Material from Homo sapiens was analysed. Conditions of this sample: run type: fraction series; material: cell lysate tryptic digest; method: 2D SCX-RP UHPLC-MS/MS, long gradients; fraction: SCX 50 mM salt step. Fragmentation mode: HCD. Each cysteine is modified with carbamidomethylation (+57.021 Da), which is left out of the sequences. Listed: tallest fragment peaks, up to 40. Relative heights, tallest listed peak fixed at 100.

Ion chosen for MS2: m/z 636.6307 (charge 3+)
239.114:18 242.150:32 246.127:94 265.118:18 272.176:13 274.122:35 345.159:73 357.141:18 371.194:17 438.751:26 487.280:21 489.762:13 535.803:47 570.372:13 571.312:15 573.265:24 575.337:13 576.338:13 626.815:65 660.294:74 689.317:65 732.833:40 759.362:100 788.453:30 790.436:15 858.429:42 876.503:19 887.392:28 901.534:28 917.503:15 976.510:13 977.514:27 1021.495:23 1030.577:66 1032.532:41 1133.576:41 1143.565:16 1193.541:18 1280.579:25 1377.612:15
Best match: CLAVSPSGDYVVSSSHDK (secure)
Mods: only the fixed ones | Chemical formula: C80H126N22O30S | Share of listed intensity explained: 52% | Cleavages seen: 11 of 17 | Precursor neutral mass: 1906.870 Da | Order not fixed by the main ion series: C1-L2, G8-D9, S14-K18
Identified fragments: a2 246.127, b2 274.122, b3 345.159, internal PSGD 357.141, internal VSPS 371.194, y5 573.265, y6 660.294, y13++ 689.317, y14++ 732.833, y7 759.362, y8 858.429, b9 887.392, y9 1021.495, y11 1193.541, y12 1280.579